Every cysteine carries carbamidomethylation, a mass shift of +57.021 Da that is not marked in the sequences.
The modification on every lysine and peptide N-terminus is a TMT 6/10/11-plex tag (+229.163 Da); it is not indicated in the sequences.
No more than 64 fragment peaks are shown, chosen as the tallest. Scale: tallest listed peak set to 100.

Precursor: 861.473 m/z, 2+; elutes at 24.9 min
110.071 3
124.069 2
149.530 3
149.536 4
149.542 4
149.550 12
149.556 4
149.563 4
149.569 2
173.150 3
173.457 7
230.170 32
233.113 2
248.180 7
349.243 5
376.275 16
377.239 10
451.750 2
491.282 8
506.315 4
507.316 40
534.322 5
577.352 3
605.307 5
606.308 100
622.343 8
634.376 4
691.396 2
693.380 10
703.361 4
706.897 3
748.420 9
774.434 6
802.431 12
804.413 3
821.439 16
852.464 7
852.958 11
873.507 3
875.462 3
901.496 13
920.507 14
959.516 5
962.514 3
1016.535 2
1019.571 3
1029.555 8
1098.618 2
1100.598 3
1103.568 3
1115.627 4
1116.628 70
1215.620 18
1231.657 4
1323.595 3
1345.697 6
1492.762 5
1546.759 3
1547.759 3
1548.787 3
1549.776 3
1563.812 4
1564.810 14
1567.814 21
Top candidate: FNDPVVQADMK, secure, 99%
Modified residues: only the fixed ones
Calculated monoisotopic mass: 1720.9224 Da
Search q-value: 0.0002
Protein match: Heat shock 70 kDa protein 1-like (HSPA1L, P34931)
Position in protein: 80-90
Observed mass: 1720.931 Da
Residues whose order the peaks leave open: none
Ions assigned: 606.308 -> b3 | 1116.628 -> y8 | 507.316 -> y2 | 230.170 -> tag ion | 1215.620 -> b9 | 821.439 -> y5 | 376.275 -> y1 | 920.507 -> y6 | 901.496 -> b6 | 802.431 -> b5 | 852.958 -> p-NH3^2 | 377.239 -> b1 | 693.380 -> y4 | 491.282 -> b2 | 622.343 -> y3 | 1029.555 -> b7 | 852.464 -> p-H2O^2 | 774.434 -> a5 | 1345.697 -> y10 | 349.243 -> a1 | 1231.657 -> y9 | 703.361 -> b4 | 1100.598 -> b8 | 804.413 -> y5-NH3 | 873.507 -> a6 | 1019.571 -> y7 | 451.750 -> y6-H2O^2 | 1098.618 -> y8-H2O

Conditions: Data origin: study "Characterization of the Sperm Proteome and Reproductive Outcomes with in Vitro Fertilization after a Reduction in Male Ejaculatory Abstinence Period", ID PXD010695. In terms of species, the sample is from Homo sapiens. Experimental condition: material: sperm from semen; clinical group: normal. Peptides were produced with trypsin as the protease. Acquired on Orbitrap Fusion with HCD.